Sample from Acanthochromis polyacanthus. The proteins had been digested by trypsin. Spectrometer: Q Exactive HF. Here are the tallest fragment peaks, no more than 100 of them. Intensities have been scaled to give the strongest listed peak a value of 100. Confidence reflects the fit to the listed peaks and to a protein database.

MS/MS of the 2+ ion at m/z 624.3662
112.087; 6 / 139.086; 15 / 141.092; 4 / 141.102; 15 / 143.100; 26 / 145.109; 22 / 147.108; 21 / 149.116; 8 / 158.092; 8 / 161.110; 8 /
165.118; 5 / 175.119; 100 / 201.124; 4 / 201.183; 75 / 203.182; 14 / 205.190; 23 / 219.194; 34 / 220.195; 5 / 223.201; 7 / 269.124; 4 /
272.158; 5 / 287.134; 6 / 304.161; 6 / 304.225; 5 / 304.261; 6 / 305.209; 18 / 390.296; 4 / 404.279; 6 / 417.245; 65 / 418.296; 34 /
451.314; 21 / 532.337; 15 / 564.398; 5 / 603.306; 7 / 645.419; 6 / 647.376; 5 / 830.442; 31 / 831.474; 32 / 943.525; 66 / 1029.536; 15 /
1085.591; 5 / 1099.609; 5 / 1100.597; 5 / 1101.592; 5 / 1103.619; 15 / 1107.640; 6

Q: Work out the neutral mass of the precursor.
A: 1246.718 Da, i.e. (m/z − 1.00728) × 2.

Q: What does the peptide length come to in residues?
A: Number of residues: 8.

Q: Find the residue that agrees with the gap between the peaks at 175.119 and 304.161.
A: Delta = 129.042; match: glutamate (E) (residue mass 129.043).

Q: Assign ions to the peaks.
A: y(1) +R (175.119), y(2) +E (304.161), y(3) +I (417.245), y(5) +AD (603.306), y(7) +NL (830.442), b(1) +[+304.2054]-L (418.296), b(2) +N (532.337), b(3) +L (645.419), b(5) +AD (831.474), y(1)-NH3 (158.092), y(2)-NH3 (287.134), a(1) (390.296), R-NH3 immonium (112.087), intact tag (305.209)

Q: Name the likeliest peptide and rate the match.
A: [+304.2054]-LNLADIER [very strong, 99%]

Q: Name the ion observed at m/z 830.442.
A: Identity of m/z 830.442: y(7) - the last 7 residues (NLADIER), charge 1+.

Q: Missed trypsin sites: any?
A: None.